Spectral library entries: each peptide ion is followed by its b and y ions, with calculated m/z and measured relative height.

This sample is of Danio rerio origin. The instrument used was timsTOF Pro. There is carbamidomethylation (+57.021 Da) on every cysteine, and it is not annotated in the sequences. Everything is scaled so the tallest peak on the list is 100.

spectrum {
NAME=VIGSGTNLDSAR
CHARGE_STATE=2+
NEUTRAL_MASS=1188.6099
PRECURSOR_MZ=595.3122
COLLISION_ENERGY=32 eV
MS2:
213.1598[5] = b2;
246.1561[2] = y2;
270.1812[9] = b3;
333.1881[22] = y3;
357.2133[4] = b4;
414.2347[7] = b5;
448.2150[58] = y4;
515.2824[8] = b6;
561.2991[26] = y5;
675.3420[15] = y6;
742.4094[3] = b8;
776.3897[23] = y7;
833.4112[28] = y8;
857.4363[2] = b9;
920.4432[33] = y9;
944.4683[2] = b10;
977.4647[100] = y10;
1090.5487[15] = y11
}

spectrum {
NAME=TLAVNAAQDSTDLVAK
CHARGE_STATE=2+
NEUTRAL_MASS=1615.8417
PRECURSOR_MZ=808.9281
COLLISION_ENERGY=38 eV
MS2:
215.1390[63] = b2;
218.1499[23] = y2;
286.1761[85] = b3;
317.2183[86] = y3;
385.2445[35] = b4;
430.3024[42] = y4;
499.2875[60] = b5;
545.3293[62] = y5;
570.3246[53] = b6;
641.3617[38] = b7;
646.3770[11] = y6;
733.4091[98] = y7;
769.4203[22] = b8;
848.4360[64] = y8;
884.4472[40] = b9;
976.4946[78] = y9;
1047.5317[100] = y10;
1118.5688[56] = y11;
1187.5538[14] = b12;
1232.6117[40] = y12;
1331.6802[73] = y13
}

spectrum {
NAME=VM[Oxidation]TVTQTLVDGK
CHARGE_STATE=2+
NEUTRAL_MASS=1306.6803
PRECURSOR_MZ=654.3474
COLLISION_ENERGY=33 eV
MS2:
247.1111[46] = b2;
319.1612[89] = y3;
348.1588[75] = b3;
418.2296[61] = y4;
447.2272[44] = b4;
531.3137[48] = y5;
548.2748[32] = b5;
632.3614[100] = y6;
760.4199[11] = y7;
777.3811[26] = b7;
861.4677[66] = y8;
960.5360[11] = y9;
1061.5837[12] = y10
}

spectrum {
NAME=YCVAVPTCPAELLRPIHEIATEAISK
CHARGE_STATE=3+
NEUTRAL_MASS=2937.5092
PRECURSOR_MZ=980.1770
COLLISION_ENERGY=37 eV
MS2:
234.1448[1] = y2;
324.1013[37] = b2;
347.2289[4] = y3;
418.2660[7] = y4;
423.1697[40] = b3;
494.2068[75] = b4;
547.3086[3] = y5;
549.7931[7] = y10++;
593.2752[100] = b5;
648.3563[3] = y6;
654.8615[5] = y12++;
690.3279[3] = b6;
719.3934[6] = y7;
732.9121[8] = y13++;
789.4541[2] = y14++;
791.3756[4] = b7;
815.9077[4] = b14++;
832.4775[3] = y8;
845.9962[2] = y15++;
910.5175[1] = y16++;
920.9761[1] = b16++;
946.0360[4] = y17++;
951.4063[3] = b8;
961.5201[2] = y9;
989.5055[1] = b17++;
994.5624[12] = y18++;
1048.4591[1] = b9;
1054.0269[5] = b18++;
1074.5778[2] = y19++;
1098.5790[4] = y10;
1125.1016[6] = y20++;
1173.6279[84] = y21++;
1223.1621[13] = y22++;
1248.5388[1] = b11;
1258.6807[16] = y23++;
1261.1326[1] = b22++;
1308.2150[13] = y24++;
1308.7158[17] = y12;
1396.7091[4] = b25++;
1474.7069[1] = b13
}

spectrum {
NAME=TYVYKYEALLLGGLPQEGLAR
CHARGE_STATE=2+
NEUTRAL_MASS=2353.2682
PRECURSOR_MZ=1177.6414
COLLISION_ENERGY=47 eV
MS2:
265.1183[70] = b2;
364.1867[95] = b3;
416.2616[100] = y4;
527.2500[70] = b4;
545.3042[45] = y5;
655.3450[32] = b5;
673.3628[46] = y6;
770.4155[93] = y7;
818.4083[16] = b6;
883.4996[16] = y8;
940.5211[66] = y9;
947.4509[21] = b7;
997.5425[73] = y10;
1018.4880[18] = b8;
1110.6266[89] = y11;
1407.8318[88] = y14;
1471.7832[39] = b13
}